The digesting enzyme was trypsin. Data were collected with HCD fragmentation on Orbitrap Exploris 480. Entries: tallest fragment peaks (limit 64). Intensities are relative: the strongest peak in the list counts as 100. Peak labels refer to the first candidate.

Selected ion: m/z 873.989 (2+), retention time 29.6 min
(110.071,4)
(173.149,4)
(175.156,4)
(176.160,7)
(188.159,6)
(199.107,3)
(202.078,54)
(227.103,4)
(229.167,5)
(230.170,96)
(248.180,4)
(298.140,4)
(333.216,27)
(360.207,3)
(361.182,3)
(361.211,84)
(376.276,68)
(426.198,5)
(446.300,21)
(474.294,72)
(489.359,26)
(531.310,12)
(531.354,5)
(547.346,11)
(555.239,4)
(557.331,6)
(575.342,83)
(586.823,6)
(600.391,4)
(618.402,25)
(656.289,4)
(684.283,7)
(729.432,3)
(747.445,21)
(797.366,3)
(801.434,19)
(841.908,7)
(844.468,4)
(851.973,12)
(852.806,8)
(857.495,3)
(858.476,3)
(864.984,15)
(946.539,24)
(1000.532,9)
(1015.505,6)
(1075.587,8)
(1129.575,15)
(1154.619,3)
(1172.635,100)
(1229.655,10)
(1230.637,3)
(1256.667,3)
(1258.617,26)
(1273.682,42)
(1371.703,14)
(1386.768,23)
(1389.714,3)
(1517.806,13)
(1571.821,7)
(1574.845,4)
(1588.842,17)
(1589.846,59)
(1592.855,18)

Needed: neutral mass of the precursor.
The expression (m/z − 1.00728) × 2 evaluates to 1745.963 Da.

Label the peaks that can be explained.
{"y1": 376.28, "y2": 489.36, "y3": 618.40, "y4": 747.45, "y6": 946.54, "y7": 1075.59, "y8": 1172.64, "y8++": 586.82, "y9": 1273.68, "y10": 1386.77, "b1": 361.21, "b2": 474.29, "b3": 575.34, "b5": 801.43, "b7": 1000.53, "b8": 1129.58, "b9": 1258.62, "b10": 1371.70, "y3-H2O": 600.39, "y4-H2O": 729.43, "y5-H2O": 857.50, "y5-NH3": 858.48, "y8-H2O": 1154.62, "y9-NH3": 1256.67, "b3-H2O": 557.33, "a1": 333.22, "a2": 446.30, "a3": 547.35, "precursor-H2O++": 864.98, "TP internal": 199.11, "PE internal": 227.10, "PEA internal": 298.14, "PEAQ internal": 426.20, "PEAQE internal": 555.24, "PEAQEE internal": 684.28, "whole tag": 230.17}

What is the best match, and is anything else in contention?
[+229.1629]-MITPEAQEEIK[+229.1629] [99%]

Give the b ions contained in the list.
b1, b2, b3, b5, b7, b8, b9 and b10.